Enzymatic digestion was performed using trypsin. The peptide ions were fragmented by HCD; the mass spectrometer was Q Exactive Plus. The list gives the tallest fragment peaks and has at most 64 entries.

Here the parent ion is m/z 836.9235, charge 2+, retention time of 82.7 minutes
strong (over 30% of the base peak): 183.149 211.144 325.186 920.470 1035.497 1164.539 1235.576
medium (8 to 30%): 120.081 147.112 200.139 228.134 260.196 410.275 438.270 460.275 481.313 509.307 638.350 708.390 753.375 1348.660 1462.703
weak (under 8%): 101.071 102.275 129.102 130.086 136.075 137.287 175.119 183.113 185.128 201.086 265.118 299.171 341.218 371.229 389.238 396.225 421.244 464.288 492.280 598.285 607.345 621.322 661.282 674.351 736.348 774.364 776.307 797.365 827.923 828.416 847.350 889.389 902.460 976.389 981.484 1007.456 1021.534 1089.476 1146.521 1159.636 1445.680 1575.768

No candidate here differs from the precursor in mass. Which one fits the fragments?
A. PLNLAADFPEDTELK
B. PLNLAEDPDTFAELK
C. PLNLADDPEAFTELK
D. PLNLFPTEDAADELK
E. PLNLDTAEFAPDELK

B fits best. The number of matched b and y ions is 12 for A, 18 for B, 13 for C, 10 for D and 10 for E.

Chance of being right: 99%
Assignments: b3 (325.186) | y8 (920.470) | y11 (1235.576) | a2 (183.149) | y10 (1164.539) | b2 (211.144) | y9 (1035.497) | b4 (438.270) | y13 (1462.703) | int(LN) (228.134) | a4 (410.275) | int(LN-28) (200.139) | y12 (1348.660) | y6 (708.390) | b7 (753.375) | b5 (509.307) | y2 (260.196) | y1 (147.112) | y4 (460.275) | imm F (120.081) | a5 (481.313) | b6 (638.350) | int(NLA) (299.171) | int(PDTFAE) (661.282) | b5-17 (492.280) | y1-18 (129.102) | parent-17^2 (828.416) | y10-18 (1146.521) | y3 (389.238) | y5 (607.345) | y1-17 (130.086) | y3-18 (371.229) | parent-18^2 (827.923) | b4-17 (421.244) | int(LNL) (341.218) | y13-17 (1445.680) | b7-17 (736.348) | int(LA) (185.128) | b6-17 (621.322) | y8-18 (902.460) | int(AE) (201.086)